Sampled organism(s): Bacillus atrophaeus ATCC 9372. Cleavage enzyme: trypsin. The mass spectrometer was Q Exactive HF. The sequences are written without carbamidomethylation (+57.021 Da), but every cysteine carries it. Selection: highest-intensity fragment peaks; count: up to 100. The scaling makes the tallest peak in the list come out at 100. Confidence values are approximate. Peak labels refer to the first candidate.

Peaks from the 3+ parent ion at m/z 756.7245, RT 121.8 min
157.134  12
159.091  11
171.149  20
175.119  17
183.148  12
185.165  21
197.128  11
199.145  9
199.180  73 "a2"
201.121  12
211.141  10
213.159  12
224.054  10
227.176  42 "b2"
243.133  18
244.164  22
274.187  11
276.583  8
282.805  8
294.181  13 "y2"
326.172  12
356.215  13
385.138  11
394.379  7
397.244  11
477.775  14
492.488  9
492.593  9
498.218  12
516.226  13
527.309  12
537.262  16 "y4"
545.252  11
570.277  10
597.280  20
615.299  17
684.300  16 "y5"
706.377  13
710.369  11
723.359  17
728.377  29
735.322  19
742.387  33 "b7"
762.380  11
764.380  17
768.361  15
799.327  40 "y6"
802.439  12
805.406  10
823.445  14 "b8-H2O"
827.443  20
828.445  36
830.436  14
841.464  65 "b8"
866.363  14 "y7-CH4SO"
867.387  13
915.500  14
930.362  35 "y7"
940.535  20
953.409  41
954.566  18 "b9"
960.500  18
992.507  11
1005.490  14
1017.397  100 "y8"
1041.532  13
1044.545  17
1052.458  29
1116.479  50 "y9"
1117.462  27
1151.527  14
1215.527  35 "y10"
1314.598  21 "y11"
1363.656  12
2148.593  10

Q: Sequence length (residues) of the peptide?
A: Length: 20 residues.

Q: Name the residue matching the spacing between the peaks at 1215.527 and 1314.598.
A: Here the gap is 99.071, a match for valine (V) with its residue mass of 99.068.

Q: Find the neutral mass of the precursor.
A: 2267.152 Da. Working: subtract the proton mass 1.00728 from the m/z, then multiply by 3.

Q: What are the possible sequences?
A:
1) ILSEEGLVIVVVSMDM[Oxidation]NEFK (confident, 99%)

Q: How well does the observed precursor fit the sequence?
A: Since the calculated m/z is 756.7216, the error works out to +3.9 ppm.

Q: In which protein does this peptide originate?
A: Ribonuclease J (rnj, A0ABM5LVU7), residues 460 to 479.

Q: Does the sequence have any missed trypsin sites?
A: There are none.